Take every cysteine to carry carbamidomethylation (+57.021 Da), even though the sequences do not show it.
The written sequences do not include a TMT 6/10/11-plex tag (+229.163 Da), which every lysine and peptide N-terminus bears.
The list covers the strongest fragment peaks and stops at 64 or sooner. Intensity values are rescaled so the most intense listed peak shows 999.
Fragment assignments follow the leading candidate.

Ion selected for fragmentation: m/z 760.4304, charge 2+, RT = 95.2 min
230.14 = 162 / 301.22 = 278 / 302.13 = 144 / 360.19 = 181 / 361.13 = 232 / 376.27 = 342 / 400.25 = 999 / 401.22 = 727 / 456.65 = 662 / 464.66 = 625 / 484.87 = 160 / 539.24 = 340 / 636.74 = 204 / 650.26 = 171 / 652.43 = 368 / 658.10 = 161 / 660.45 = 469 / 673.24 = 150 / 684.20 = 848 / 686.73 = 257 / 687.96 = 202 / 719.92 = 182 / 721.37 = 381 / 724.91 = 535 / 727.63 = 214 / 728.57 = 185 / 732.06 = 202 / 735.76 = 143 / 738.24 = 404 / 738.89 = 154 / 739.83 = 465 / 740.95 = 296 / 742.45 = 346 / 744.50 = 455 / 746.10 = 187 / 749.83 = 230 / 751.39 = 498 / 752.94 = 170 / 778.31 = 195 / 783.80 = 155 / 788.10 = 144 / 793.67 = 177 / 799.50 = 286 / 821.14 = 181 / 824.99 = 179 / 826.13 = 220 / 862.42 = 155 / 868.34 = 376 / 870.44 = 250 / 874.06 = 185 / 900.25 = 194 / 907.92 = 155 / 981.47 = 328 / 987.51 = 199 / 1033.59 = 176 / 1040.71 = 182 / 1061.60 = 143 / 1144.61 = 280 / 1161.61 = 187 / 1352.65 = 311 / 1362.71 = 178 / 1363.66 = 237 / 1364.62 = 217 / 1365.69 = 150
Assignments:
m/z 376.27: y1 +K
m/z 539.24: y2 +Y
m/z 652.43: y3 +L
m/z 799.50: y4 +F
m/z 400.25: y4²⁺
m/z 870.44: y5 +A
m/z 1033.59: y6 +Y
m/z 1161.61: y7 +Q
m/z 650.26: b3 +EQY
m/z 721.37: b4 +A
m/z 868.34: b5 +F
m/z 981.47: b6 +L
m/z 1144.61: b7 +Y
m/z 751.39: parent-H2O²⁺
Leading candidate: EQYAFLYK
ID confidence: 99%
Modified residues: only the fixed ones
Formula: C68[13C]8H112N12[15N]2O18
Mass error: -1.7 ppm
Intensity explained: 27%
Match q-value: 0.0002
Species: Homo sapiens
Precursor neutral mass: 1518.846 Da
Residues the ladder does not order: none

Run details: Sample: Homo sapiens. The enzyme used for digestion was trypsin. Peptides were fragmented with CID and the spectra were recorded on Orbitrap Fusion. Fragments were measured at unit resolution, so match them within 0.5 m/z.